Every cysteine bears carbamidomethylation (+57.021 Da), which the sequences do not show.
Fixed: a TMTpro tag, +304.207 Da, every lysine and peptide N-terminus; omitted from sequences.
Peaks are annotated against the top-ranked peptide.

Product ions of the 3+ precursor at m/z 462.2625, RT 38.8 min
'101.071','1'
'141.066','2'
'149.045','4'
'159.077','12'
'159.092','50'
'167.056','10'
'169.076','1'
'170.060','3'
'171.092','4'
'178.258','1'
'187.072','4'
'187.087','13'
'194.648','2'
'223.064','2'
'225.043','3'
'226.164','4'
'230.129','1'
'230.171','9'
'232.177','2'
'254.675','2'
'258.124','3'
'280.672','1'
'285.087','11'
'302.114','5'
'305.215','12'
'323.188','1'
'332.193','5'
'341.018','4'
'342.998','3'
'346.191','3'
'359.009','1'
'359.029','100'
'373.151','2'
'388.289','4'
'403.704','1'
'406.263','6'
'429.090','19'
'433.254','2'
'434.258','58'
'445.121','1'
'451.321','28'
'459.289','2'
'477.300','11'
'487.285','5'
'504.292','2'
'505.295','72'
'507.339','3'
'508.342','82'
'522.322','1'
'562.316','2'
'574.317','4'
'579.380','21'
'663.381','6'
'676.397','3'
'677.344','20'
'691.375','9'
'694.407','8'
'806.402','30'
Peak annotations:
y1 +K: 451.321
y1^2: 226.164
y2 +G: 508.342
y2^2: 254.675
y3 +A: 579.380
y4 +D: 694.407
b1 +E: 434.258
b2 +A: 505.295
b3 +W: 691.375
b4 +D: 806.402
y4-18: 676.397
b2-18: 487.285
a1: 406.263
a2: 477.300
a3: 663.381
int DA-28: 159.077
int DA: 187.072
int AW-28: 230.129
int AW: 258.124
int WD: 302.114
int AWD: 373.151
Imm-W: 159.092
intact tag: 305.215
Possible peptides:
1) EAWDAGK 99%
Modifications: only the fixed ones | Calculated mass: 1383.7644 Da | Protein's organism: Mus musculus

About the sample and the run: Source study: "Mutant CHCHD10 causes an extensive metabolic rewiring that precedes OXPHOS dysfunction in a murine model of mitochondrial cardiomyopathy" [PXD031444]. The material is from Mus musculus. Sample conditions: material: heart. Proteolysis was carried out with trypsin. Instrument: Orbitrap Fusion Lumos, HCD.